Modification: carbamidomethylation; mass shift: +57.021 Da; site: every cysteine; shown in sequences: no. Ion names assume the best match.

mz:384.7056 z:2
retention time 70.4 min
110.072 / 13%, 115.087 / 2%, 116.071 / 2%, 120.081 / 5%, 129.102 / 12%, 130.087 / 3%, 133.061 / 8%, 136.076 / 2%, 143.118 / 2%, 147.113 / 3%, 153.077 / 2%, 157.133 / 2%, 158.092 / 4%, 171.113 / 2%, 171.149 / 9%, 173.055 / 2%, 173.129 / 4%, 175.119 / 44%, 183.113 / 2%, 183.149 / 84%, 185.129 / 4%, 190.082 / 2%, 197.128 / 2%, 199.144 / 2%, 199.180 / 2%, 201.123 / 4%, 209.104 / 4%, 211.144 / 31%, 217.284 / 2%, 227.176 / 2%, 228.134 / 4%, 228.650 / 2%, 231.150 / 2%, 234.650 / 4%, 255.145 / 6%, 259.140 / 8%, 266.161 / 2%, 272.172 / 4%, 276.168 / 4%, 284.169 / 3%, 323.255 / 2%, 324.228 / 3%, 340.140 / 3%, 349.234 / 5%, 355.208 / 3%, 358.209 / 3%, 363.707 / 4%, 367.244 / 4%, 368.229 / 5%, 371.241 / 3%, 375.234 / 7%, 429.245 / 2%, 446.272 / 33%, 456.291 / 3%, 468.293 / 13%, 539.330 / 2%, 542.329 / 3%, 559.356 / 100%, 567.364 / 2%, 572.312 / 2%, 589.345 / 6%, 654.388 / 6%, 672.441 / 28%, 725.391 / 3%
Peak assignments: nothing assigned
Matches: unknown
Neutral mass: 767.397 Da

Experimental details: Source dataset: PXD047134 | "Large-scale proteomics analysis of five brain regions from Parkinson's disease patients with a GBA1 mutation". Sampled organism(s): Homo sapiens. The sample: material: brain tissue; clinical group: idiopathic Parkinson's disease. Proteolytic enzyme: trypsin. Acquisition: HCD on Q Exactive HF.